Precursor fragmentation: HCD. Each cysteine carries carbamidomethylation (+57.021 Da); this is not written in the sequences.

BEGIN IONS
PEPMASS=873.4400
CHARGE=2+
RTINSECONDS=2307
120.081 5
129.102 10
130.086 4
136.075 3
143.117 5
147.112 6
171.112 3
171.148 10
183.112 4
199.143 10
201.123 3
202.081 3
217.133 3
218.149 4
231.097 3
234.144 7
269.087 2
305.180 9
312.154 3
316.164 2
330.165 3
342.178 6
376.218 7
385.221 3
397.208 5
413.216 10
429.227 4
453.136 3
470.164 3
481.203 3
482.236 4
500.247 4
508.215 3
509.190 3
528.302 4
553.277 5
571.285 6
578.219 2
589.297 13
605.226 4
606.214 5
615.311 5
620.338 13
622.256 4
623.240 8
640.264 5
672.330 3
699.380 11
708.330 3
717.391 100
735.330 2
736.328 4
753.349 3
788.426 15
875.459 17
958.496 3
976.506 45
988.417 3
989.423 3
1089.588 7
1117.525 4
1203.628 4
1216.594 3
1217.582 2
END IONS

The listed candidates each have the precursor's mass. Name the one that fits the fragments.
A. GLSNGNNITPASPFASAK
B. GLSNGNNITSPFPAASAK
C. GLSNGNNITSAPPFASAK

GLSNGNNITSAPPFASAK, labeled C. Ion types: b and y; matched: 10 for A, 10 for B and 12 for C.

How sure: 99%
Fragment ions: imm F (120.081) | y1-H2O (129.102) | y1-NH3 (130.086) | a2 (143.117) | y1 (147.112) | b2 (171.112) | y2-NH3 (201.123) | int SN (202.081) | y2 (218.149) | y3 (305.180) | int PFA (316.164) | int NNI (342.178) | y4 (376.218) | int APPF (413.216) | y9-H2O++ (429.227) | int PPFAS (500.247) | int PPFASA (571.285) | y6 (620.338) | b7-NH3 (640.264) | y7-H2O (699.380) | y7 (717.391) | b8-NH3 (753.349) | y8 (788.426) | y9 (875.459) | y10-H2O (958.496) | y10 (976.506) | y11 (1089.588) | y12 (1203.628)
Likely also present: VVVTEVKEEDAFYSK [z=2] - b2 (199.143) | y2 (234.144) | y3 (397.208) | b5 (528.302) | y5 (615.311) | y8 (988.417)